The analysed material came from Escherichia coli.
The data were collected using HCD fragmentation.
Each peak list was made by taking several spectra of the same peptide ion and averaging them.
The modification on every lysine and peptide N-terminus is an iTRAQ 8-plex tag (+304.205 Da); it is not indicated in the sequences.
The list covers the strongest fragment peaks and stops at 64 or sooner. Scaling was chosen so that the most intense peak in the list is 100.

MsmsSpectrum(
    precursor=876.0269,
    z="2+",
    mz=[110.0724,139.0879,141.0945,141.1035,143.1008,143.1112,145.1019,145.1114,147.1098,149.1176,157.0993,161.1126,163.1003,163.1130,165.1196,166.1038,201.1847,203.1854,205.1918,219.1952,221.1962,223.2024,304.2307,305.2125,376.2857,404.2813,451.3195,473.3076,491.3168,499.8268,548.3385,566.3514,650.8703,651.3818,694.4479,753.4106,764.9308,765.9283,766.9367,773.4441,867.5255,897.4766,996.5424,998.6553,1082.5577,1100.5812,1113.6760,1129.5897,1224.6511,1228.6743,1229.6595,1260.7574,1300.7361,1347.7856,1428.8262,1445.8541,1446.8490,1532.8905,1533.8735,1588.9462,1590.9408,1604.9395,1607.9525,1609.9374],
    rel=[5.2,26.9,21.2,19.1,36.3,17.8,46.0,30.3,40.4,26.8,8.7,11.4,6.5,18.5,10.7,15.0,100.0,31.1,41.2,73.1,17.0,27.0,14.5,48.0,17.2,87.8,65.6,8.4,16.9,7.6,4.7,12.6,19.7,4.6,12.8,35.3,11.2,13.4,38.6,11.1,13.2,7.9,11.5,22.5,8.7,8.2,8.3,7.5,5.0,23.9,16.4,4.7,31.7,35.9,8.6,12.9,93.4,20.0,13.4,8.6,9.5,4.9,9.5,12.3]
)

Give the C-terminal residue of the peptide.
Lysine (K).

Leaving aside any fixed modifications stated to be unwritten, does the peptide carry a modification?
None to report.

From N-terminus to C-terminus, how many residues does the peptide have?
Peptide length = 7 residues.

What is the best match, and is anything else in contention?
VSFDKDK 99%

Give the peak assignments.
404.28 b1; 451.32 y1; 305.21 intact tag; 1347.79 y6; 753.41 b4; 1300.74 b6; 998.66 y3; 650.87 b6(2+); 376.29 a1; 491.32 b2; 867.53 p-NH3(2+); 566.35 y2; 473.31 b2-H2O; 1113.68 y4; 548.34 y2-H2O; 1260.76 y5; 651.38 b6(2+) M+1

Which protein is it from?
Chaperone protein HtpG (htpG, P0A6Z3), residues 67 to 73.

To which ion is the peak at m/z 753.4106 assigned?
m/z 753.4106: b4, the first 4 residues (VSFD), charge 1+.